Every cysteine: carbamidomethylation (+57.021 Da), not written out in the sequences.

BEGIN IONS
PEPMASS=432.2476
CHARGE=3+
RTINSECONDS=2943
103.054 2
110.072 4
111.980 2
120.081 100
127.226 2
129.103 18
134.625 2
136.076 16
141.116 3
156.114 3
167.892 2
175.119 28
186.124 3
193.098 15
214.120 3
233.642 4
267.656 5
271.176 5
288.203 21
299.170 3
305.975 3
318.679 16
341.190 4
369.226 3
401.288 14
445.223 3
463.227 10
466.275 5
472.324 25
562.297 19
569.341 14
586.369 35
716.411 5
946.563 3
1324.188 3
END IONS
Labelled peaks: 175.119 [y(1) +R]; 288.203 [y(2) +I]; 401.288 [y(3) +L]; 472.324 [y(4) +A]; 586.369 [y(5) +N]; 463.227 [b(4)]; 562.297 [b(5) +V]; 271.176 [y(2)-NH3]; 569.341 [y(5)-NH3]; 716.411 [y(6)-NH3]; 445.223 [b(4)-H2O]; 193.098 [a(2)]; 186.124 [NV-CO internal]; 214.120 [NV internal]; 299.170 [NAL internal]; 120.081 [immonium F]; 136.076 [immonium Y]
Proposed sequence: GYKNVFNALIR [high, 99%]
Formula: C60H95N17O15
Monoisotopic mass: 1293.7194 Da
Precursor mass error: +1.2 ppm
Bonds covered: 7 of 10
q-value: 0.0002
Source protein: Mitochondrial 2-oxoglutarate/malate carrier protein (SLC25A11, Q02978)
Measured neutral mass: 1293.721 Da
Residues the ladder does not order: G1-N4

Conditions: Sample origin: Homo sapiens. Conditions of this sample: run type: fraction series; material: kidney cortex biopsy, pooled; fraction: gel slice 17. The proteins had been digested by trypsin. Mass spectrometer used: Q Exactive HF.